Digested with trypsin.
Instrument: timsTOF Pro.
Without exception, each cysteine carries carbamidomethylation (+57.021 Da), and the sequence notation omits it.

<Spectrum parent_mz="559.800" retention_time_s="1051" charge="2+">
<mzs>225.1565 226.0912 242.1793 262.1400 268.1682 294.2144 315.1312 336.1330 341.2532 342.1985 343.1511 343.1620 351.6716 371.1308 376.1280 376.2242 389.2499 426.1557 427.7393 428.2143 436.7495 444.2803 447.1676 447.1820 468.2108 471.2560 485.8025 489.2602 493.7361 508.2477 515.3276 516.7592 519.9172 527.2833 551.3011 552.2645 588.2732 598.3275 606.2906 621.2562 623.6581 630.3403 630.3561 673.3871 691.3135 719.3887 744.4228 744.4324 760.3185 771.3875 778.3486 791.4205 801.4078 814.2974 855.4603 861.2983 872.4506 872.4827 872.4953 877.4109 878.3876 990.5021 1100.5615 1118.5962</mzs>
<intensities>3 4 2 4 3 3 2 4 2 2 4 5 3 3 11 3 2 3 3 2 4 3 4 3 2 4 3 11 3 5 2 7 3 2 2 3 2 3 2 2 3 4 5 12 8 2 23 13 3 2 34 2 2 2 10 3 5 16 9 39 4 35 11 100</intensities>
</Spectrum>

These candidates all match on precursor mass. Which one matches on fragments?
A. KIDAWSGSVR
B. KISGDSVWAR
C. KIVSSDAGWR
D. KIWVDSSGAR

C (KIVSSDAGWR).

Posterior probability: 0.99
Peak identities: b_2-NH3 (225.1565), b_3 (341.2532), y_4 (489.2602), b_5 (515.3276), b_6 (630.3403), y_6 (691.3135), y_7 (778.3486), y_8 (877.4109), y_9 (990.5021), parent (1118.5962)
Another precursor seems to contribute: SCQALANEVK [z=2] - b_3 (376.1280), b_4 (447.1676), y_6 (673.3871), y_7 (744.4228), y_8 (872.4827)